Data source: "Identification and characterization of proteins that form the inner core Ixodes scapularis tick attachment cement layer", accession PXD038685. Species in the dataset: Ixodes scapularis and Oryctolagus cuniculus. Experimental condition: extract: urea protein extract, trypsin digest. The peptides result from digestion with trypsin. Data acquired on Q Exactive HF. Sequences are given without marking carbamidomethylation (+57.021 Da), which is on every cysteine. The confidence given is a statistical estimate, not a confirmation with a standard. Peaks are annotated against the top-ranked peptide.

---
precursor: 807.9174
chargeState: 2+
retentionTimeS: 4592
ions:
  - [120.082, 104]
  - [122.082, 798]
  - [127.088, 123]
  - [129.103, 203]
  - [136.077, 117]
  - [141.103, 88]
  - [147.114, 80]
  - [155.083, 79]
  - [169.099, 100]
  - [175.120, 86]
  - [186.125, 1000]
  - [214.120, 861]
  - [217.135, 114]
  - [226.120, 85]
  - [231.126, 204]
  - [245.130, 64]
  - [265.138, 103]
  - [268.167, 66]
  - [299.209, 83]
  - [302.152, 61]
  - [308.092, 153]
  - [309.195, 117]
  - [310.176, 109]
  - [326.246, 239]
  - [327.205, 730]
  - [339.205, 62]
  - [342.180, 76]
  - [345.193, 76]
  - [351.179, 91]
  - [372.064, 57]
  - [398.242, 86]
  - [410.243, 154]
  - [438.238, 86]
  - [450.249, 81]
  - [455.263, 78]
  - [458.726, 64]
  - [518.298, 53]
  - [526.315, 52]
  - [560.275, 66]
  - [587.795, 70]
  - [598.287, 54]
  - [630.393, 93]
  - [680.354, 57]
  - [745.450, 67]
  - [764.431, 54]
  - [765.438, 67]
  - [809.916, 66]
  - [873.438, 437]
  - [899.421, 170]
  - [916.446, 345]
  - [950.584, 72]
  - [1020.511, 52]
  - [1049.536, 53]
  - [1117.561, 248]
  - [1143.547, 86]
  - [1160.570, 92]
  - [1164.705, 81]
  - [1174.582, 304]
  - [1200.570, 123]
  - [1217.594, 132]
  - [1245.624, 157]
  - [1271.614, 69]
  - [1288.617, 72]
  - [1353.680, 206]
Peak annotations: no ion series assigned
Peptide call: no confident match